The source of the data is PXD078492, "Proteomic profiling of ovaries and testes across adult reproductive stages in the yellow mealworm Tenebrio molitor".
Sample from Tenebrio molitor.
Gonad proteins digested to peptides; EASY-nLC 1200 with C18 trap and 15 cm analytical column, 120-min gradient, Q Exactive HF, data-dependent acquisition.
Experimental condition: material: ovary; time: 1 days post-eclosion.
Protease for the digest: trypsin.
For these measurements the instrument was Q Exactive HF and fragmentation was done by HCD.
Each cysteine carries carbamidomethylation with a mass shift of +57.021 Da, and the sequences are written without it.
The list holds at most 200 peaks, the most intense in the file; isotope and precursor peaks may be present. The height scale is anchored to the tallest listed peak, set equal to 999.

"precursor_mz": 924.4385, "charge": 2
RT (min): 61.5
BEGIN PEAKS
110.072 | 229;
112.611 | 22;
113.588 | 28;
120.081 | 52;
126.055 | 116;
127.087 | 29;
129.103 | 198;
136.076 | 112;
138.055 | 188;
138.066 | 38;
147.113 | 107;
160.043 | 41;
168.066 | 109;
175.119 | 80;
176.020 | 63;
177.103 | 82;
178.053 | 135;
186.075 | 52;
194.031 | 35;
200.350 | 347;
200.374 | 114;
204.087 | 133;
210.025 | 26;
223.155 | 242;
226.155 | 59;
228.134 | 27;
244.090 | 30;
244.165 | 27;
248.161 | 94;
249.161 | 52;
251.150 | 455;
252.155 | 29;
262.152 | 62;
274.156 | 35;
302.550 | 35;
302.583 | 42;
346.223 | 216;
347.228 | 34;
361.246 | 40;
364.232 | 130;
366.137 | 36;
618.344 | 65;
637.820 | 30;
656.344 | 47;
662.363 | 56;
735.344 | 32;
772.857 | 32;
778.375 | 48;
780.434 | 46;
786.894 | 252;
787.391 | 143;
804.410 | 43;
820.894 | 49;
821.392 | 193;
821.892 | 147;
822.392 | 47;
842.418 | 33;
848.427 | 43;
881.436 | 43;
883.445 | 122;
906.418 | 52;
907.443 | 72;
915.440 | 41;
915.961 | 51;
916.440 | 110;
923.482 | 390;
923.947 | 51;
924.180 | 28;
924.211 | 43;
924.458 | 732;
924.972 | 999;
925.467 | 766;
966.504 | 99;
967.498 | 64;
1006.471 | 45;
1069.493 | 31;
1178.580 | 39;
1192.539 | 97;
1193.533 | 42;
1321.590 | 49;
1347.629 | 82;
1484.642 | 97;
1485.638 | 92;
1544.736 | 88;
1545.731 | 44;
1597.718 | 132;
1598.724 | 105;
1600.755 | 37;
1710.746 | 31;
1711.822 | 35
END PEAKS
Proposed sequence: HLIYEADSDADEQLTK
Estimated confidence: almost certain
PTMs: none; Formula: C79H122N20O31; Calculated monoisotopic mass: 1846.8585 Da; Mass error: +2.1 ppm; Intensity explained: 28%; Bond coverage: 10 of 15; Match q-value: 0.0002; Source protein: Reticulocalbin-3 (GEV33_013324, A0A8J6L2S1); Residues: 351-366; Precursor neutral mass: 1846.862 Da
Peak assignments:
110.07	imm(H)
129.10	y1-H2O
136.08	imm(Y)
147.11	y1
223.16	a2
248.16	y2
251.15	b2
252.16	b2 M+1
346.22	b3-H2O
347.23	b3-H2O M+1
361.25	y3
364.23	b3
618.34	y5
656.34	b5
804.41	y7
842.42	b7
915.44	precursor-H2O^2
1006.47	y9
1192.54	y11
1193.53	y11 M+1
1321.59	y12
1484.64	y13
1485.64	y13 M+1
1597.72	y14
1598.72	y14 M+1